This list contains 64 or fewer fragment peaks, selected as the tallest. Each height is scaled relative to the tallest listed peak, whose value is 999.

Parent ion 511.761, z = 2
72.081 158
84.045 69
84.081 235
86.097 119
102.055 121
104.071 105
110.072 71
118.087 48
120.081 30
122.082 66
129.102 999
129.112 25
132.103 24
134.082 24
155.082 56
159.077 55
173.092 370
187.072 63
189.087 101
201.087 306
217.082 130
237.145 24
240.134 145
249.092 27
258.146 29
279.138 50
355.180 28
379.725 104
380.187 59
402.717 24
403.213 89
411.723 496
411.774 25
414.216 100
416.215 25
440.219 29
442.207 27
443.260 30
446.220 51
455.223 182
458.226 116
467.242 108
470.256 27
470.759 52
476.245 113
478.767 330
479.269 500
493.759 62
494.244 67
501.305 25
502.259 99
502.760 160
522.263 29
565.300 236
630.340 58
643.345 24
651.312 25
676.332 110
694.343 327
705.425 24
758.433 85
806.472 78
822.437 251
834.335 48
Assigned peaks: y7^2 = 411.723 | a2 = 173.092 | y6 = 694.343 | b2 = 201.087 | y7 = 822.437 | y5 = 565.300 | immonium K-17 = 84.081 | precursor-18^2 = 502.760 | immonium E = 102.055 | immonium L/I = 86.097 | b4 = 458.226 | y8^2 = 476.245 | y6-18 = 676.332 | y8-18^2 = 467.242 | y7-64^2 = 379.725 | y7-17^2 = 403.213 | immonium E-18 = 84.045 | y3 = 380.187 | b8^2 = 446.220 | y2 = 279.138 | internal-KEGK = 443.260 | b4-18 = 440.219 | internal-EGKT = 416.215 | y5-64 = 501.305 | y1 = 132.103 | b6 = 643.345 | y7-18^2 = 402.717
Plausible peptides: {"AEKEGKTM(+15.99)L": "firm, 99%"}
Calculated monoisotopic mass: 1021.5114 Da
Intensity explained: 48%
Protein: Zinc finger protein 654 (ZNF654, Q8IZM8)
Residues: 268-276
Precursor neutral mass: 1021.507 Da
Residues the ladder does not order: G5-K6

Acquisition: Species sampled: Homo sapiens. HLA class I peptides immunopurified from 1x10^9 cells with W6/32 antibody, eluted with 1% TFA, 5 kDa filtered; Reprosil C18-Aqua capillary column, 180 min 7-40% acetonitrile gradient, Q Exactive Plus data-dependent MS/MS. Sample conditions: strain: HMy2.C1R transfected with HLA-B*40:02; material: B lymphoblastoid cells; extract: HLA class I-bound peptides (W6/32 immunoaffinity, acid elution). The experiment did not involve protease digestion of the sample. Ions fragmented via HCD.